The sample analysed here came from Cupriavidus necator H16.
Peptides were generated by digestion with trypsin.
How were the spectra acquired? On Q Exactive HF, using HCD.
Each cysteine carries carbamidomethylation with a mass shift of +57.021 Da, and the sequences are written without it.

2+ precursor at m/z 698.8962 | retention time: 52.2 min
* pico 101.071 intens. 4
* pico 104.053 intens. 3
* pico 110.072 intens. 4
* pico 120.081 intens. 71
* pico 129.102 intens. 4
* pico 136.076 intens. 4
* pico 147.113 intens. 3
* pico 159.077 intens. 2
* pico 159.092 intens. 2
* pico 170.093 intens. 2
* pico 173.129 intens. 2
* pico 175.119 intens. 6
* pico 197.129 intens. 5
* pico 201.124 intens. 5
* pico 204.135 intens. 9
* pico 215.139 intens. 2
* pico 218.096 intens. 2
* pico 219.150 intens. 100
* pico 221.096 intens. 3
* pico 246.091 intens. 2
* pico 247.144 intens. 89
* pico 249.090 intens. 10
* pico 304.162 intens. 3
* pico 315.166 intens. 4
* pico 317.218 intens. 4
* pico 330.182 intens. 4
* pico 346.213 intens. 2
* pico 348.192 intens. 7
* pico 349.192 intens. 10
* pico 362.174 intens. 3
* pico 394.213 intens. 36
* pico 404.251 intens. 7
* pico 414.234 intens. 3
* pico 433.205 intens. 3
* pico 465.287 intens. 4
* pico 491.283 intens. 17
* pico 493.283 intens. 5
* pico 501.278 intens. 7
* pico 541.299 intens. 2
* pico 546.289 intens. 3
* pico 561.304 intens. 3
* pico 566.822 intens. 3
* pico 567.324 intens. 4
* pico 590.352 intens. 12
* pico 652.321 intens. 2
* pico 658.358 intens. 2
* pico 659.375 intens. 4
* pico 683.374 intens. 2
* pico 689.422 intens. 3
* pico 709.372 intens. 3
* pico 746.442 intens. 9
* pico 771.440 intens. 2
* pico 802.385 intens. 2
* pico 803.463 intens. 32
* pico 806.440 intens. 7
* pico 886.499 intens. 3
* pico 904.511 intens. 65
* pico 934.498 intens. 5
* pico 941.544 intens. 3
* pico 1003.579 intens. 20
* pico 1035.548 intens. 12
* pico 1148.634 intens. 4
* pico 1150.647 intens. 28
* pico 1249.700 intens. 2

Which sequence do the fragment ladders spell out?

Taking the precursor at m/z 698.8962 with its charge of 2+, we get a neutral mass of 1395.778 Da.

y ladder as read from the C-terminus, with water plus a proton (19.018) as the base:
y1 147.113: +128.095 = K
y2 204.135: +57.022 = G
y3 317.218: +113.083 = L/I
y4 404.251: +87.033 = S
y5 491.283: +87.032 = S
y6 590.352: +99.069 = V
y7 689.422: +99.070 = V
y8 746.442: +57.020 = G
y9 803.463: +57.021 = G
y10 904.511: +101.048 = T
y11 1003.579: +99.068 = V
y12 1150.647: +147.068 = F
Gap between the last y ion and the whole peptide (MH+): 246.14 = a gap that could be F + V

b ladder as read from the N-terminus, with a proton (1.007) as the base:
b2 247.144: +246.137 = a gap that could be F + V
b3 394.213: +147.069 = F
b4 493.283: +99.070 = V

What the steps support is [246.137]FVTGGVVSSLGK; they leave the rest open. Each L may be isoleucine.

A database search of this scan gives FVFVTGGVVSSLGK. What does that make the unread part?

246.137 = FV (calculated 246.137)
The whole peptide comes to 1395.776 Da, against 1395.778 measured.

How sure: confident
Peak annotations: 219.150: a2, 247.144: b2, 120.081: F immonium, 904.511: y10, 394.213: b3, 803.463: y9, 1150.647: y12, 1003.579: y11, 491.283: y5, 590.352: y6, 746.442: y8, 204.135: y2, 348.192: internal-FVT, 404.251: y4, 493.283: b4, 201.124: internal-VT, 315.166: internal-VTGG, 317.218: y3, 330.182: internal-FVT-H2O, 129.102: y1-H2O, 567.324: y12-H2O++ isotope, 465.287: a4, 566.822: y12-H2O++, 689.422: y7, 886.499: y10-H2O, 147.113: y1, 173.129: internal-VT-CO, 159.077: internal-TG, 346.213: internal-VFV
Apparently also in the isolation window: M[+15.9949]TLTQFLIEER/2 at m/z 698.86, with 175.119: y1, 249.090: b2, 304.162: y2, 362.174: b3, 433.205: y3, 546.289: y4, 659.375: y5, 806.440: y6, 934.498: y7, 1035.548: y8, 1148.634: y9